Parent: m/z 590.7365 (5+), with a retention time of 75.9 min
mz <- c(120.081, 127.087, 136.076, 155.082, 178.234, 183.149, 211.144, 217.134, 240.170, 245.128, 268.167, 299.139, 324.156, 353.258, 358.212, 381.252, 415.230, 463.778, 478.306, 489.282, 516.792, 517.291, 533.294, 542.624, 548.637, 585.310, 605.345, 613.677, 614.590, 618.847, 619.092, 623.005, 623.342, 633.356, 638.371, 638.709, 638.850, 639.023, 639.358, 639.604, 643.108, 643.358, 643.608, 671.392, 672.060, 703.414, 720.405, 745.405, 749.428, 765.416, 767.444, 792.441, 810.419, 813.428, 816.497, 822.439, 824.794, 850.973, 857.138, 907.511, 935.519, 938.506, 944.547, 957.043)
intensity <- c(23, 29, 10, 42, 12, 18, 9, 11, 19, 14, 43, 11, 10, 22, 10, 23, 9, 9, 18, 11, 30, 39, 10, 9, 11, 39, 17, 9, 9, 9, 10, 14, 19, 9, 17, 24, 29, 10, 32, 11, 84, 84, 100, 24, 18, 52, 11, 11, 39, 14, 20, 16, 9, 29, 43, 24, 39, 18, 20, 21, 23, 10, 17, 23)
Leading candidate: GPILPPESFVVLHRPTQHQILTNLSR
Probability correct: 0.99
Could also be: none in contention
Chemical formula: C134H217N39O36
Monoisotopic mass: 2948.6348 Da
Precursor error: +3.8 ppm
Intensity explained: 47%
Bond coverage: 16 of 25
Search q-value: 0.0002
Neutral mass: 2948.646 Da
Order not shown by the fragments: G1-P2, H13-T16, Q17-H18, L21-T22, N23-R26
What each peak is: {"120.081": "F immonium", "127.087": "a2", "155.082": "b2", "183.149": "int PI-28", "211.144": "int PI", "240.170": "a3", "245.128": "y2-17", "268.167": "b3", "324.156": "int PPE", "353.258": "a4", "358.212": "y3-17", "381.252": "b4", "463.778": "y8-18(2+)", "478.306": "b5", "489.282": "y4", "605.345": "y10(2+)", "638.371": "y16(3+)", "638.709": "y16(3+) 13C", "671.392": "y17(3+)", "703.414": "y6", "720.405": "y18(3+)", "749.428": "y19(3+)", "792.441": "y20(3+)", "816.497": "y7", "824.794": "y21(3+)", "850.973": "y14(2+)", "857.138": "y22(3+)", "907.511": "y15(2+)", "938.506": "b9", "944.547": "y8", "957.043": "y16(2+)"}

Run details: Protein cleavage by trypsin. The peptide ions were fragmented by HCD; the mass spectrometer was Orbitrap Fusion Lumos.